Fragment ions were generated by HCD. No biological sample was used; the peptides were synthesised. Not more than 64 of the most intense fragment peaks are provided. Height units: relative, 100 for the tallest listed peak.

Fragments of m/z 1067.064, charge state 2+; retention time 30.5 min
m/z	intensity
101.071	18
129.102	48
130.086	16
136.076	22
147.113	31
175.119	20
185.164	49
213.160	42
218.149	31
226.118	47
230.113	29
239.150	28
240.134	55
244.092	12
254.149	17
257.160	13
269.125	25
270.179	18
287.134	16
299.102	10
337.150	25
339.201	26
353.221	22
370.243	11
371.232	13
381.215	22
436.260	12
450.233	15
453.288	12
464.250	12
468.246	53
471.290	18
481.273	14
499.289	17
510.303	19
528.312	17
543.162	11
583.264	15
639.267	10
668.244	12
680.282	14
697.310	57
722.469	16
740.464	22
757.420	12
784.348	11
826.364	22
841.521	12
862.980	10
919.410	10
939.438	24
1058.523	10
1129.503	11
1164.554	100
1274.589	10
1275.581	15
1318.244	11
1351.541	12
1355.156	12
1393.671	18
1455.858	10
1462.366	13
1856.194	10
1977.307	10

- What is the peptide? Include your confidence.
  1. VLGTQKLTQPQLENDSYAK - 0.99

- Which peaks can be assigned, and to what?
  101.071	Q immonium
129.102	y(1)-H2O
130.086	y(1)-NH3
136.076	Y immonium
147.113	y(1)
185.164	a(2)
213.160	b(2)
218.149	y(2)
226.118	int QP
230.113	int TQ
244.092	int EN
257.160	int QK
269.125	int GTQ-H2O
270.179	b(3)
287.134	int GTQ
339.201	int PQL
353.221	b(4)-H2O
370.243	int QKL
371.232	b(4)
381.215	y(3)
450.233	y(4)-H2O
468.246	y(4)
471.290	a(5)
481.273	b(5)-H2O
499.289	b(5)
583.264	y(5)
680.282	y(6)-NH3
697.310	y(6)
722.469	b(7)-H2O
740.464	b(7)
826.364	y(7)
841.521	b(8)
939.438	y(8)
1164.554	y(10)
1274.589	y(11)-H2O
1275.581	y(11)-NH3
1393.671	y(12)

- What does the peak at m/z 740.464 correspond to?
  m/z 740.464 is due to b(7), that is, the first 7 residues (VLGTQKL), charge 1+.

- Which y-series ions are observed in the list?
  y1, y2, y3, y4, y5, y6, y7, y8, y10 and y12.

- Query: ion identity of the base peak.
  Assignment for m/z 1164.554: y(10), i.e. the last 10 residues (PQLENDSYAK), charge 1+.

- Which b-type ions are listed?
  b2, b3, b4, b5, b7 and b8.